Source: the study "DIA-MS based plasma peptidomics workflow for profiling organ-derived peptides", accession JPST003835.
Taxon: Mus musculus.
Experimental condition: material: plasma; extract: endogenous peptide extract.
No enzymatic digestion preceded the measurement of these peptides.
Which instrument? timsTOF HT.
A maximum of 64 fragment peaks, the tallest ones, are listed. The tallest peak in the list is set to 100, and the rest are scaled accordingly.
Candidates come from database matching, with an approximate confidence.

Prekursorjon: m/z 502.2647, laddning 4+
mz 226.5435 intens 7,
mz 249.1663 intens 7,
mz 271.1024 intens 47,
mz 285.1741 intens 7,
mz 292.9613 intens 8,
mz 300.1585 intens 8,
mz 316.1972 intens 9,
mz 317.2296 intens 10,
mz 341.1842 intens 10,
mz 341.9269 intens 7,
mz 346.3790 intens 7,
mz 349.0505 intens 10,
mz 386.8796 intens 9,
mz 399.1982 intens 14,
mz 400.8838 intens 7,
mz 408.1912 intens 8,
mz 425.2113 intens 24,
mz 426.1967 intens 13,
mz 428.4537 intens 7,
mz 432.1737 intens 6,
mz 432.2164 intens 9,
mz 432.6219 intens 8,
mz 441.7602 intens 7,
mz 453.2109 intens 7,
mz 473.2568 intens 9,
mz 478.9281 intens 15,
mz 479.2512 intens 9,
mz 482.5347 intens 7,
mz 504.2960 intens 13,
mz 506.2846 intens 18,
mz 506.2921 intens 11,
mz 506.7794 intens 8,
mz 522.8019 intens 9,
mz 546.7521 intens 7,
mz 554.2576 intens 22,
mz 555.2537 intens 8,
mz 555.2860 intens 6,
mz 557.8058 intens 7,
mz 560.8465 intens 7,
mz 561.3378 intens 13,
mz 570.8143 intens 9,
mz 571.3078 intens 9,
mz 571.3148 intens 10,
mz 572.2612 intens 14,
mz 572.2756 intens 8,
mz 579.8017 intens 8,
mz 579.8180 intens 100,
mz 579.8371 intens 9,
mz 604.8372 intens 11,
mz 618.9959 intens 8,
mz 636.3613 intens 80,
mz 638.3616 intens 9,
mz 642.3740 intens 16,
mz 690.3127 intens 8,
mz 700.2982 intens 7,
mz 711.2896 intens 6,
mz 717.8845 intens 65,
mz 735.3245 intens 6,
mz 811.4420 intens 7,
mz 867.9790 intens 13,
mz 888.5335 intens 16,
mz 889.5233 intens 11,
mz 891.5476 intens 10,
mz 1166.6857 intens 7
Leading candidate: QGSLGEYLFERLTLKHD, probability 90%
Modifications: none
Calculated mass: 2005.0269 Da
Precursor error: +1.4 ppm
Cleavages seen: 7 of 16
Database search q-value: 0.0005
Precursor neutral mass: 2005.030 Da
Stretches of unproven order: Q1-E6, R11-L14, H16-D17
Ion assignments: 271.1024 y2 +HD, 399.1982 y3 +K, 441.7602 y7^2, 506.2846 y8^2 +E, 579.8180 y9^2 +F, 386.8796 y9^3, 636.3613 y10^2 +L, 717.8845 y11^2 +Y, 478.9281 y11^3, 572.2612 b6, 735.3245 b7 +Y, 570.8143 y9-H2O^2, 571.3078 y9-NH3^2, 425.2113 b5-H2O, 426.1967 b5-NH3, 554.2576 b6-H2O, 571.3148 y9-H2O^2 13C